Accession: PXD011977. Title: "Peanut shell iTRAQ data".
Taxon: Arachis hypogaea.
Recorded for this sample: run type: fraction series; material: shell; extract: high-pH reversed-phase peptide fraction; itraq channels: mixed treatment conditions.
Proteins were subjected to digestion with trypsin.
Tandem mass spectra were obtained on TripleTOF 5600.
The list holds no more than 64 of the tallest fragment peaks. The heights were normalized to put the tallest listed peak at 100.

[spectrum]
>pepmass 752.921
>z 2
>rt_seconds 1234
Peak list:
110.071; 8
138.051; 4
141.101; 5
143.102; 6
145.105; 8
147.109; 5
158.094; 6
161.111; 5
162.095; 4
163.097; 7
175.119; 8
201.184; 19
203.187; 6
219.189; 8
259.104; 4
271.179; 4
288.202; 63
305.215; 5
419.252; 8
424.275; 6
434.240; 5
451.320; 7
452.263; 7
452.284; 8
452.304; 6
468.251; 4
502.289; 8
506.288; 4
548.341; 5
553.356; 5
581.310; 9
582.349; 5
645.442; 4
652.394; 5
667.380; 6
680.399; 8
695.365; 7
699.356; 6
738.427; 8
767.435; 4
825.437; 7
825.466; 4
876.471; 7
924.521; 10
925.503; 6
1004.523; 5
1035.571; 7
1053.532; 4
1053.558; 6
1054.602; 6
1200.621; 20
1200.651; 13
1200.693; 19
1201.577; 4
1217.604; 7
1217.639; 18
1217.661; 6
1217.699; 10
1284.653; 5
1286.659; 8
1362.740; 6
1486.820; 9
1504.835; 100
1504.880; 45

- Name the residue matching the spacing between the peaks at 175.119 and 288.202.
  Subtraction gives 113.083, which matches the residue mass of leucine or isoleucine (L/I) (113.084).

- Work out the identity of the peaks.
    175.12 y1 +R
  288.20 y2 +L
  502.29 y4 +VD
  738.43 y6 +HV
  825.47 y7 +S
  924.52 y8 +V
  1053.56 y9 +E
  452.28 b1 +(itraq8)-F
  680.40 b3 +EV
  767.44 b4 +S
  1217.64 b8
  158.09 y1-NH3
  271.18 y2-NH3
  1035.57 y9-H2O
  652.39 a3
  1504.84 parent
  110.07 immonium H
  305.22 tag ion

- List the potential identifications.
  (itraq8)-FEVSHVVDLR
Confidence in the match: secure, 99%

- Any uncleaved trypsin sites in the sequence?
  Zero.

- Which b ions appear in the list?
  b1, b3, b4 and b8.

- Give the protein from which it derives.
  Legume lectin domain-containing protein (Ahy_B09g098981, A0A444XSK8), residues 225 to 234; it is shared, with other genes numbering 1.

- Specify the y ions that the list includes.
  y1, y2, y4, y6, y7, y8 and y9.